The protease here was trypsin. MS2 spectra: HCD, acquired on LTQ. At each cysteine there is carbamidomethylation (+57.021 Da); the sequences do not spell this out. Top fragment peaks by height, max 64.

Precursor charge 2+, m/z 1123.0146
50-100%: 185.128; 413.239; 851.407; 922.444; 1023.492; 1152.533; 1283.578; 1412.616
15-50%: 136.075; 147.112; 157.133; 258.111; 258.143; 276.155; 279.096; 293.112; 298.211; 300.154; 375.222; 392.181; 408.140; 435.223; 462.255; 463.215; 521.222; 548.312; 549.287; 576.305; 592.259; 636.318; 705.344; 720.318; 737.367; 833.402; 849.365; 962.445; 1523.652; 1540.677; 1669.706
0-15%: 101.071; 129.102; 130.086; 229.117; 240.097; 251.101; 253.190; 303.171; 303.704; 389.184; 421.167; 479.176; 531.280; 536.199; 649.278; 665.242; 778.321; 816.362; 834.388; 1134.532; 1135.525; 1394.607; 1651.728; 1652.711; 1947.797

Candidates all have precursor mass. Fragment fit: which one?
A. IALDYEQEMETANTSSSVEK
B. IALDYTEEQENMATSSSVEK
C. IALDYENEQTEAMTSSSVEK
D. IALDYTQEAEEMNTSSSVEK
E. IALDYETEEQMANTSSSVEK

Answer: A

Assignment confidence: 99%
Annotation:
- 185.128: b2
- 1023.492: y10
- 1152.533: y11
- 1283.578: y12
- 851.407: y8
- 413.239: b4
- 922.444: y9
- 1412.616: y13
- 463.215: internal ALDY
- 636.318: y6
- 300.154: internal ALD
- 549.287: y5
- 136.075: immonium Y
- 157.133: a2
- 276.155: y2
- 737.367: y7
- 1540.677: y14
- 462.255: y4
- 392.181: internal LDY
- 293.112: internal YE
- 1523.652: y14-NH3
- 147.112: y1
- 408.140: internal DYE
- 1669.706: y15
- 962.445: b8
- 258.143: y2-H2O
- 298.211: b3
- 576.305: b5
- 521.222: internal LDYE
- 705.344: b6
- 375.222: y3
- 833.402: b7
- 279.096: internal DY
- 251.101: internal DY-CO
- 421.167: internal YEQ
- 1394.607: b12
- 229.117: internal LD
- 834.388: y8-NH3
- 129.102: y1-H2O
- 536.199: internal DYEQ
- 130.086: y1-NH3
- 1947.797: y17
- 531.280: y5-H2O
- 1134.532: y11-H2O
- 101.071: immonium Q